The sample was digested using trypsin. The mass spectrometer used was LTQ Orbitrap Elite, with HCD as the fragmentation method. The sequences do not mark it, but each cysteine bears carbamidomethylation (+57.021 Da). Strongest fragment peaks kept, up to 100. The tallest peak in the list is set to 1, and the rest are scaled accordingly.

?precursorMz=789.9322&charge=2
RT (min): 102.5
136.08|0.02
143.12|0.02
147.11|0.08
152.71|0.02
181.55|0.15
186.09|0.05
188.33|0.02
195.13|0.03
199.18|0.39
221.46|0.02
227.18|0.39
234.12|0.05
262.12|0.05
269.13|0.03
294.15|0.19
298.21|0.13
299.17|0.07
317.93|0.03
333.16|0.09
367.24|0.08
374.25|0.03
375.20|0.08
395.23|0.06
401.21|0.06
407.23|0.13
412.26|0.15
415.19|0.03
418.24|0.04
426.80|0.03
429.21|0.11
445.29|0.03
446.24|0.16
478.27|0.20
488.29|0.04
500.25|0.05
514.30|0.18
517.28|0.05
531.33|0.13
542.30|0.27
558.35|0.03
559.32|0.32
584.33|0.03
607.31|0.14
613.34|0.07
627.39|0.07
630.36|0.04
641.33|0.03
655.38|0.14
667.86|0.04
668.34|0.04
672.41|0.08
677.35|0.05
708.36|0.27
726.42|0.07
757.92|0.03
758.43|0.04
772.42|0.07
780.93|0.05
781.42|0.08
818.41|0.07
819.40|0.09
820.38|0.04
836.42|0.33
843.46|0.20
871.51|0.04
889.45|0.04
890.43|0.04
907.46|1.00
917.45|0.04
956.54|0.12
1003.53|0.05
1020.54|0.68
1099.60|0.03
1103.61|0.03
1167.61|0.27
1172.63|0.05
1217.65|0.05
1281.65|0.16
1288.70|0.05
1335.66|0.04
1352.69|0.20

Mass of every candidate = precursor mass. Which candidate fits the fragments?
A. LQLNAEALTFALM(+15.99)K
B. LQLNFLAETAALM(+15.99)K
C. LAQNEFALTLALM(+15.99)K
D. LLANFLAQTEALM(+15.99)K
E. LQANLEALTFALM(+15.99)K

Result: D, LLANFLAQTEALM(+15.99)K. Matching b and y ions: 5 for A, 5 for B, 5 for C, 20 for D and 5 for E.

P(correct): 99%
Peak labels: y1 147.11 | internal-AN 186.09 | a2 199.18 | b2 227.18 | internal-NF-CO 234.12 | internal-NF 262.12 | y2 294.15 | b3 298.21 | internal-LAN 299.17 | internal-ANF 333.16 | internal-NFL 375.20 | b4-NH3 395.23 | y3 407.23 | b4 412.26 | internal-LANF 446.24 | y4 478.27 | a5 531.33 | b5-NH3 542.30 | b5 559.32 | y5 607.31 | y11²⁺ 641.33 | b6-NH3 655.38 | y12-NH3²⁺ 668.34 | b6 672.41 | y6 708.36 | b7-NH3 726.42 | y7-CH4SO 772.42 | prec-H2O²⁺ 780.93 | prec-NH3²⁺ 781.42 | y7-H2O 818.41 | y7-NH3 819.40 | y7 836.42 | y8-CH4SO 843.46 | b8 871.51 | y8-H2O 889.45 | y8-NH3 890.43 | y8 907.46 | y9-CH4SO 956.54 | y9 1020.54 | y10-CH4SO 1103.61 | y10 1167.61 | b11 1172.63 | y11-CH4SO 1217.65 | y11 1281.65 | y12-NH3 1335.66 | y12 1352.69